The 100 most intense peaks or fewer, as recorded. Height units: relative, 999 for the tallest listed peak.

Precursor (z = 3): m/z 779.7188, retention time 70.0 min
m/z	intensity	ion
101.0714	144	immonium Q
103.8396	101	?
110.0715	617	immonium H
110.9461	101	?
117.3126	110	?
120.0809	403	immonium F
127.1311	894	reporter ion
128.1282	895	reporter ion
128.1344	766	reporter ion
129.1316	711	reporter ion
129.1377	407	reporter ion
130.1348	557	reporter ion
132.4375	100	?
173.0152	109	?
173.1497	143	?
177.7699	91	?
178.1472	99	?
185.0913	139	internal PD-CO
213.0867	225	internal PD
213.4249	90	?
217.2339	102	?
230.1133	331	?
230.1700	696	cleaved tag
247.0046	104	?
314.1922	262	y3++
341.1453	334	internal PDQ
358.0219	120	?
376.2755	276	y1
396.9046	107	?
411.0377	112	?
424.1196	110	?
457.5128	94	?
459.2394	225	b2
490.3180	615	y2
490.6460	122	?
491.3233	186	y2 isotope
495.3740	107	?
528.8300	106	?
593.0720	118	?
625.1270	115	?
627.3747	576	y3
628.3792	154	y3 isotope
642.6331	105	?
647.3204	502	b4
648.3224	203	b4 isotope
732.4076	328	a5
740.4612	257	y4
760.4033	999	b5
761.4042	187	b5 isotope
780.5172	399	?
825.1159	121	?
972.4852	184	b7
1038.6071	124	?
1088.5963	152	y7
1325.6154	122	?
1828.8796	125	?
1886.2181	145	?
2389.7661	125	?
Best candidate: (+229.16)-NDTSLPDQC(+45.99)NSFLHNK(+229.16) - 99%
Modifications: a TMT 6/10/11-plex tag on the N-terminus, methylthio (MMTS) blocking on C9 and a TMT 6/10/11-plex tag on K16; Precursor error: +2.2 ppm; Share of listed intensity explained: 76%; Bonds covered: 9 of 15; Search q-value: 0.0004; Source protein: Mitogen-activated protein kinase kinase kinase 20 (MAP3K20, G1T8M6); Residues: 340-355; Precursor neutral mass: 2336.135 Da; Order not shown by the fragments: N1-D2, T3-S4, P6-D7, Q8-C9, N10-F12

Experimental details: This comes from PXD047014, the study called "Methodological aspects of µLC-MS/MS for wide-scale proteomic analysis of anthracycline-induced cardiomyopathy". Sample organism: Oryctolagus cuniculus. Cleaved with trypsin. These are HCD spectra acquired on Q Exactive.